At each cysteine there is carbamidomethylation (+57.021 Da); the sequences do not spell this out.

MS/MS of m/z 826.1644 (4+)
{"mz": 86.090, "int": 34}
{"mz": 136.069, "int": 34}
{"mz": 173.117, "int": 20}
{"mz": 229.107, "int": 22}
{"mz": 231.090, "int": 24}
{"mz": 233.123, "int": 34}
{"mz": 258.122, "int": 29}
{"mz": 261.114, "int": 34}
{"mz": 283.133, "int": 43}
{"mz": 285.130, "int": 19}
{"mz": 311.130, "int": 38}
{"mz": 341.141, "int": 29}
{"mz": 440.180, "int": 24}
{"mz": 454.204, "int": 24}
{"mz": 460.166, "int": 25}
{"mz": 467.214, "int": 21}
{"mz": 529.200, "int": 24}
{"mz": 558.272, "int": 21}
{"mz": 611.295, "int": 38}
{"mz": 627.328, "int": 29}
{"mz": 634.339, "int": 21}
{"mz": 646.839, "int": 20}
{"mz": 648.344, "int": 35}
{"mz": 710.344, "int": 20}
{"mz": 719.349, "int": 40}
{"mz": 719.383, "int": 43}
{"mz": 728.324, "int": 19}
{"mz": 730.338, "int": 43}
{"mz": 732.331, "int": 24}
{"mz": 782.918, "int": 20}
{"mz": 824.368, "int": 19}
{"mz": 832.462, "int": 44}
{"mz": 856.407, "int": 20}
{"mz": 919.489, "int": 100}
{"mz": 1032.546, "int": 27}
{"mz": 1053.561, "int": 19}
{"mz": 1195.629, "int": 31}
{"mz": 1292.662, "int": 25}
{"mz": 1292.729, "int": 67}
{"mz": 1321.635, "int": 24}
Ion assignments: [(648.344, "y5"), (719.383, "y6"), (832.462, "y7"), (919.489, "y8"), (1195.629, "y10"), (646.839, "y11²⁺"), (1053.561, "y19²⁺"), (611.295, "b5-H2O"), (1321.635, "b12-NH3")]
Rank 1: EEIKEPENINAALQETEAPYISIACDLIK (probable, 90%)
Theoretical neutral mass: 3300.6435 Da; Error: -4.6 ppm; Matched intensity: 29%; From protein: Reticulon-4 (RTN4, Q9NQC3); Location: 675-703; Species: Homo sapiens

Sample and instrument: organism=Homo sapiens. The sample: strain: induced pluripotent stem cell line 606A1, passage 46; material: cell lysate. Digestion was done with trypsin. Instrument: TripleTOF 5600.